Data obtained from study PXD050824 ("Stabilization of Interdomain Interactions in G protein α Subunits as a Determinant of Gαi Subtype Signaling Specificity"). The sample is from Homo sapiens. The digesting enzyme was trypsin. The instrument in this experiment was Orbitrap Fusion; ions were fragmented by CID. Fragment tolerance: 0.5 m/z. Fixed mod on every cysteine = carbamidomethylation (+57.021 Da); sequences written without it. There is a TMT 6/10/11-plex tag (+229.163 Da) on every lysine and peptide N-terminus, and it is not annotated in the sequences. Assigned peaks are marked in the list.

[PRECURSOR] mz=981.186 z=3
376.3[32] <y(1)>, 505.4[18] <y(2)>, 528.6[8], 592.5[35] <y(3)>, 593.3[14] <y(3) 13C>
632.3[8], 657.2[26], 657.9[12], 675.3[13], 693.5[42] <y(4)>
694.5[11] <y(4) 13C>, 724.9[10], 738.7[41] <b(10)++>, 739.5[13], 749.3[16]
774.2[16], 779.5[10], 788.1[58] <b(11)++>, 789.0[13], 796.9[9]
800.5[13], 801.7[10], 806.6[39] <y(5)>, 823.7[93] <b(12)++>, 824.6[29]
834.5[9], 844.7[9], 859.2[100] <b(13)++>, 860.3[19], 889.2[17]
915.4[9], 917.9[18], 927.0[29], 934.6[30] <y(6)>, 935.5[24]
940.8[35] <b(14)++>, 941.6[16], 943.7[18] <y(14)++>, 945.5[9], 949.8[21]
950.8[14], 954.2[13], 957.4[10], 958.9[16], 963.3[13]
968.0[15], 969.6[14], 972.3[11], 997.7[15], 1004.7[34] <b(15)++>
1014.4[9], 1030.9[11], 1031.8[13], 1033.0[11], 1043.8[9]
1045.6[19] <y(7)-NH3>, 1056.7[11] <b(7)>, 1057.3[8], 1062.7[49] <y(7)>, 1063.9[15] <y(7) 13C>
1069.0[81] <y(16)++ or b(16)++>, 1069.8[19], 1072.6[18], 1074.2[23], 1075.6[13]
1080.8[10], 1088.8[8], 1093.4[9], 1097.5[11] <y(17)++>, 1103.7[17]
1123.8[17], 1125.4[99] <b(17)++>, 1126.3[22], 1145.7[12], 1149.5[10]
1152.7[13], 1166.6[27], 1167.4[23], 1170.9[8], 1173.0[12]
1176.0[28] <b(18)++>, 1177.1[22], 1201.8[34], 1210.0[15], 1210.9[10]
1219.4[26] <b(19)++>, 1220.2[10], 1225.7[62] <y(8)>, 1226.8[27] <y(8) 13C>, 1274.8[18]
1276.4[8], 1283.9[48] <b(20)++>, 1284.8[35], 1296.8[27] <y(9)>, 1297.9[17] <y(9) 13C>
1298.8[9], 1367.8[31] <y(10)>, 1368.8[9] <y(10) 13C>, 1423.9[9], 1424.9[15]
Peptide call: DQYLGHLQQYVAAYQQLTSEK (prob. 99%)
Modifications: only the fixed ones
Elemental formula: C127[13C]8H207N31[15N]2O40
Protein match: Golgin subfamily A member 2 (GOLGA2, Q08379)
Taxon: Homo sapiens
Residues the ladder does not order: D1-L4, G5-L7, Q8-Y10